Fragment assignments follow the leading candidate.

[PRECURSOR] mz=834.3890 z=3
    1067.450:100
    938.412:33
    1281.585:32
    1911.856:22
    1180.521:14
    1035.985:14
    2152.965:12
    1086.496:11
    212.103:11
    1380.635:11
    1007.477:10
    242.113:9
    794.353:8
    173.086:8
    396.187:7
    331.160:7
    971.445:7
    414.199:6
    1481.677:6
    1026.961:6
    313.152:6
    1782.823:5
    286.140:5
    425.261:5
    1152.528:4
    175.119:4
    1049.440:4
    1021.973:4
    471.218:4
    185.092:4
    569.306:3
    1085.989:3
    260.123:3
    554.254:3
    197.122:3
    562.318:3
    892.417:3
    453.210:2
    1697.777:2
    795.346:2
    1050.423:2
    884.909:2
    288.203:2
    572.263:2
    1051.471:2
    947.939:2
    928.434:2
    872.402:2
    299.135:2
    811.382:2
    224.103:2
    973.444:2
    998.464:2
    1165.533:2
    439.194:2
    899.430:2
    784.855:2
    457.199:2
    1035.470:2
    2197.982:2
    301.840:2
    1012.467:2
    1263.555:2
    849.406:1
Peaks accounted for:
175.119  y1
288.203  y2
425.261  y3
562.318  y4
1067.450  y6
1180.521  y7
1281.585  y8
1380.635  y9
1481.677  y10
1911.856  y15
1035.470  y17²⁺
1085.989  y18²⁺
331.160  b4
892.417  b11
1050.423  y6-NH3
1263.555  y8-H2O
947.939  y15-NH3²⁺
998.464  y16-NH3²⁺
1026.961  y17-NH3²⁺
2152.965  y18-H2O
212.103  b3-H2O
313.152  b4-H2O
414.199  b5-H2O
471.218  b6-H2O
572.263  b7-H2O
242.113  int(TGT-H2O)
260.123  int(TGT)
Proposed sequence: ATGTTGTGSASQTVTIPC[Glutathione]HHIR (probable, 90%)
Elemental formula: C100H165N33O38S2
Theoretical neutral mass: 2500.1435 Da
Intensity explained: 62%
Source protein: Translation elongation factor IF5A C-terminal domain-containing protein (SMACR_01601, A0A8S8ZZ67)
Location: 20-41
Species: Sordaria macrospora
Neutral mass: 2500.145 Da

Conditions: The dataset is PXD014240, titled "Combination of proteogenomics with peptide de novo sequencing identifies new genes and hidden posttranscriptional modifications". The analysed material came from Sordaria macrospora. The proteins underwent trypsin digestion.